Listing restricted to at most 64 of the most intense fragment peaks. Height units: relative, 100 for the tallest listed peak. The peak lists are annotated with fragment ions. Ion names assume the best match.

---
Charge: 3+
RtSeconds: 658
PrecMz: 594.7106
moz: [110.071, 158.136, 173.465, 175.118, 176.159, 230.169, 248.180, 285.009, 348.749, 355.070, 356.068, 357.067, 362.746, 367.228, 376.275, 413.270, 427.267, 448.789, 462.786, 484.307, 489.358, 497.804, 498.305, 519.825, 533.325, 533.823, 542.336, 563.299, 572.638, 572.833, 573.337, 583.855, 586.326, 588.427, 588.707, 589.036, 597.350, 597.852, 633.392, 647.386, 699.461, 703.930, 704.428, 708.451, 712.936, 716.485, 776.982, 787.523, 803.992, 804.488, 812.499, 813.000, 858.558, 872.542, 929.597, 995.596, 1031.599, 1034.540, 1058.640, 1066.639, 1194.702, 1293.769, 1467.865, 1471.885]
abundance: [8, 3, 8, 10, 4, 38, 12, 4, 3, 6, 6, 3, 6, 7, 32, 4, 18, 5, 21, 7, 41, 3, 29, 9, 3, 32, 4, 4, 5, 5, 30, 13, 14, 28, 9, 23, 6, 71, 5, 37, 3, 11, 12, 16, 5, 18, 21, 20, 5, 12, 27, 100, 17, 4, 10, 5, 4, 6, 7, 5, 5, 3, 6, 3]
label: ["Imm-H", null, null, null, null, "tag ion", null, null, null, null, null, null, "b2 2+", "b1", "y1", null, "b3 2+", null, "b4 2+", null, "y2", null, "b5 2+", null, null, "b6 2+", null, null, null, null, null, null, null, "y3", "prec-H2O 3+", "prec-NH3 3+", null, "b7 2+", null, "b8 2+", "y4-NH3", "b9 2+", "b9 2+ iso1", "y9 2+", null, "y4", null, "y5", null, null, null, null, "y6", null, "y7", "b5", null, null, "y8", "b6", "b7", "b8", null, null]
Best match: [TMT6plex]-HK[TMT6plex]EAAAQVLK[TMT6plex] (almost certain)
Modified residues: a TMT 6/10/11-plex tag on the N-terminus, a TMT 6/10/11-plex tag on K2 and a TMT 6/10/11-plex tag on K10 | Molecular formula: C72[13C]12H143N18[15N]3O20 | Share of listed intensity explained: 59% | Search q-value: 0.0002 | Source protein: Peptidase S54 rhomboid domain-containing protein (CTHT_0060150, G0SEY6) | Position in protein: 266-275 | Species: Chaetomium thermophilum | Residues whose order the peaks leave open: none

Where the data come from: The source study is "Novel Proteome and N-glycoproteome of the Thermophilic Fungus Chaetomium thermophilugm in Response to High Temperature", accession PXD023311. The sample originates from Thermochaetoides thermophila. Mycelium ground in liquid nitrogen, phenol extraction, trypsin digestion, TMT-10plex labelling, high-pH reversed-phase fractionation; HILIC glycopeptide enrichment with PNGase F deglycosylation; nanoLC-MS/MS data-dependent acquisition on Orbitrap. Sample details: strain: CGMCC 3.17990; material: mycelium; medium: CCM medium; time: 3 days growth; temperature: 30, 50 and 55 °C mixed in one TMT set; fraction: 14. Digestion was done with trypsin. Measured on Q Exactive Plus (HCD).